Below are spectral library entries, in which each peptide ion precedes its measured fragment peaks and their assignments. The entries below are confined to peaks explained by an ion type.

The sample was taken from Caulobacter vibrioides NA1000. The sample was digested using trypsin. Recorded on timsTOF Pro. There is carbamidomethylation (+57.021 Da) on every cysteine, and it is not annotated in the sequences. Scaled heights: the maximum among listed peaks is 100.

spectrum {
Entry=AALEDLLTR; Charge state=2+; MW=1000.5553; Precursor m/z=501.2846
229.120 | 6% <internal-DL>; 245.074 | 3% <internal-ED>; 276.163 | 4% <y_2>;
358.164 | 3% <internal-LED>; 389.253 | 5% <y_3>; 471.243 | 3% <internal-LEDL>;
600.340 | 4% <y_5-NH3>; 617.363 | 80% <y_5>; 728.386 | 6% <y_6-H2O>;
746.404 | 100% <y_6>; 859.488 | 55% <y_7>; 930.522 | 4% <y_8>
}
Assignment confidence: 99%